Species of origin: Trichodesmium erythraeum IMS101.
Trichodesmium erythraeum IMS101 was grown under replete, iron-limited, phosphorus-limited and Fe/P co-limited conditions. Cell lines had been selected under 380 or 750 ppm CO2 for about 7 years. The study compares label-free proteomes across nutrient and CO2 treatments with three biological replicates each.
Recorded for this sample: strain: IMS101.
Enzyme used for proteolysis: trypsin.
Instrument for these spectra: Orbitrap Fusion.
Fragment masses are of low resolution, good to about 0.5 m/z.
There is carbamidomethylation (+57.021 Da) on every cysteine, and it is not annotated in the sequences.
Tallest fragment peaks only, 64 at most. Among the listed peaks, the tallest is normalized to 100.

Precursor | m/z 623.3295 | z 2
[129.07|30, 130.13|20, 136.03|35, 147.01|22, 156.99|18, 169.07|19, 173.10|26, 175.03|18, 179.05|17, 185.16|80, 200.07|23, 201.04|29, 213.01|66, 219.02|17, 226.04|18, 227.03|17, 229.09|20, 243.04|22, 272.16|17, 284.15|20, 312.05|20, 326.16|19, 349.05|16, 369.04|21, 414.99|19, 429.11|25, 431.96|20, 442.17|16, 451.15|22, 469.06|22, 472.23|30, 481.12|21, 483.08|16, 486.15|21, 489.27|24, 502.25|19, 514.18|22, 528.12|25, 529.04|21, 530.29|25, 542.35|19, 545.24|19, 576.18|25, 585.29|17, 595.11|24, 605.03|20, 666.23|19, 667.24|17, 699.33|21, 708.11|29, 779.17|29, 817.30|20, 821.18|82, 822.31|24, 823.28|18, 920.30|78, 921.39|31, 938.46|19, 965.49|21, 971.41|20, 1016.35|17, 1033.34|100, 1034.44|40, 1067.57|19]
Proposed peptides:
- VLLVIREDEC, near certain, 99%
Chemical formula: C53H92N14O18S; Calculated monoisotopic mass: 1244.6435 Da; Error: +0.8 ppm; Share of listed intensity explained: 37%; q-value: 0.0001; Protein match: DUF3768 domain-containing protein (Tery_2755, Q110Y6); Precursor neutral mass: 1244.644 Da; Stretches of unproven order: V1-L2, R6-D8
Matched peaks: [(179.05, "y1"), (185.16, "a2"), (213.01, "b2"), (326.16, "b3"), (708.11, "y5"), (821.18, "y6"), (822.31, "y6+i"), (920.30, "y7"), (921.39, "y7+i"), (938.46, "b8"), (1016.35, "y8-17"), (1033.34, "y8"), (1034.44, "y8+i"), (1067.57, "b9")]